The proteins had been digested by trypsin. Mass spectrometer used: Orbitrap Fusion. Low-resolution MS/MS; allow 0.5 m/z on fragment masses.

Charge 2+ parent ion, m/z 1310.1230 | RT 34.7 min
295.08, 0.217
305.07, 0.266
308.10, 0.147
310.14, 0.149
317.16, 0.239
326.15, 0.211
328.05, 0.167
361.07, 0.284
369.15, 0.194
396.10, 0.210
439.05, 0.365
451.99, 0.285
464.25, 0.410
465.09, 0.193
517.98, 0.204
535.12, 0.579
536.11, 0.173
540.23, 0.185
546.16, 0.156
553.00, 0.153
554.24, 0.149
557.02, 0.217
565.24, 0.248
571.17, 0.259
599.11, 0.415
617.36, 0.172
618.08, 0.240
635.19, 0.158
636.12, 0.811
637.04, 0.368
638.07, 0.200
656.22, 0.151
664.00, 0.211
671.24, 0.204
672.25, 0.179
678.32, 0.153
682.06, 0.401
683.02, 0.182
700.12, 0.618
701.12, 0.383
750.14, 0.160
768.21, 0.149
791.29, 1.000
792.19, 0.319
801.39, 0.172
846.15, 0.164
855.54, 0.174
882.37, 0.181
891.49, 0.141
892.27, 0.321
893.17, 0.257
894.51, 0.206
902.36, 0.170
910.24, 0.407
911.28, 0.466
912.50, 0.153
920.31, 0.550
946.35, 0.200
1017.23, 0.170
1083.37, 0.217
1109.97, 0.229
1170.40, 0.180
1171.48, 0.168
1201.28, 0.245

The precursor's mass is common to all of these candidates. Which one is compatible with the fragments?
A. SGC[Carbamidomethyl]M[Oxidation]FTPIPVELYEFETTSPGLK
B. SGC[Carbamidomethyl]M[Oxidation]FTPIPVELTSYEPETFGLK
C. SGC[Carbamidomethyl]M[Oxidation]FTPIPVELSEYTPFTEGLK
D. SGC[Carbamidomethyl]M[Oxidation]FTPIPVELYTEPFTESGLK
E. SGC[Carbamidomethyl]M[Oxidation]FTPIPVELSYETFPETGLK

Chosen: B (SGC[Carbamidomethyl]M[Oxidation]FTPIPVELTSYEPETFGLK).

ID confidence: 0.99
Interpreted peaks: y_7 at 791.29, y_11^2 at 636.12, b_6 at 700.12, y_8 at 920.31, b_5 at 599.11, y_4 at 464.25, b_8 at 910.24, b_6-H2O at 682.06, b_8-H2O at 892.27, y_7 13C at 792.19, b_4 at 451.99, b_3 at 305.07, a_5 at 571.17, y_5 at 565.24, y_3 at 317.16, y_9 at 1083.37, b_6-H2O 13C at 683.02, a_8 at 882.37, y_10 at 1170.40, y_15^2 at 855.54, y_8-H2O at 902.36